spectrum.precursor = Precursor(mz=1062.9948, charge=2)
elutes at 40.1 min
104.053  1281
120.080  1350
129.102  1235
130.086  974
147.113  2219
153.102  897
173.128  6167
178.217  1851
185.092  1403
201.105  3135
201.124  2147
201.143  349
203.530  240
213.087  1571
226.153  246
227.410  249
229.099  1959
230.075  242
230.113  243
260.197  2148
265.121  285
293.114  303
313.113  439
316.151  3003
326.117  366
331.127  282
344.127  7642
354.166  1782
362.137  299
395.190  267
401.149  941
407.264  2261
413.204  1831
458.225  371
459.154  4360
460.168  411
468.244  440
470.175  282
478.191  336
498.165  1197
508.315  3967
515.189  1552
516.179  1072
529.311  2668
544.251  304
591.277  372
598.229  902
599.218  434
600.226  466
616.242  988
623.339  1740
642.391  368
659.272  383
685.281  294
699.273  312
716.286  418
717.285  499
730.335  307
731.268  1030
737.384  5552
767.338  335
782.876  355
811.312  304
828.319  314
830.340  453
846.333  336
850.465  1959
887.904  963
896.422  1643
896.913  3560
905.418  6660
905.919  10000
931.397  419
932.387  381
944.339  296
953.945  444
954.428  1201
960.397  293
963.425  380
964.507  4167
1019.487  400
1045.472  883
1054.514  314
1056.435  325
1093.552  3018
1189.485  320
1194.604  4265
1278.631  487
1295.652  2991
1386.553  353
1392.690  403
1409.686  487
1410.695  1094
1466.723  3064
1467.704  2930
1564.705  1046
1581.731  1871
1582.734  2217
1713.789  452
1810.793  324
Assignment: SIDPMDGNTTENINDTFIK
Probability: 0.99
Molecular formula: C89H141N23O35S | Theoretical neutral mass: 2123.9681 Da | Matched intensity: 82% | Bond coverage: 18 of 18 | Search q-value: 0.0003
Explained peaks:
mz,ion
104.05,M immonium
120.08,F immonium
129.10,y1-H2O
130.09,y1-NH3
147.11,y1
173.13,a2
185.09,int DP-CO
201.11,int PM-CO
201.12,b2
213.09,int DP
229.10,int PM
230.08,int ND
260.20,y2
313.11,int NDT-H2O
316.15,b3
331.13,int NDT
344.13,int DPM
395.19,b4-H2O
401.15,int PMDG
407.26,y3
413.20,b4
458.23,int TENI
459.15,int DPMD
478.19,int NDTF
508.32,y4
515.19,int PMDGN
544.25,b5
616.24,int PMDGNT
623.34,y5
659.27,b6
716.29,b7
737.38,y6
782.88,y14-NH3(2+)
830.34,b8
850.47,y7
896.42,y16-H2O(2+)
896.91,y16-NH3(2+)
905.42,y16(2+)
905.92,y16(2+) isotope
931.40,b9
932.39,b9 isotope
953.95,y17-H2O(2+)
954.43,y17-NH3(2+)
964.51,y8
1019.49,y18(2+)
1093.55,y9
1194.60,y10
1278.63,y11-NH3
1295.65,y11
1392.69,y12-NH3
1409.69,y12
1466.72,y13
1467.70,y13 isotope
1564.71,y14-NH3
1581.73,y14
1582.73,y14 isotope

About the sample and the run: Recorded for this sample: run type: standard; material: synthetic tryptic peptide pool. Fragmentation by HCD; spectra measured on Orbitrap Fusion ETD. The peptides are synthetic standards.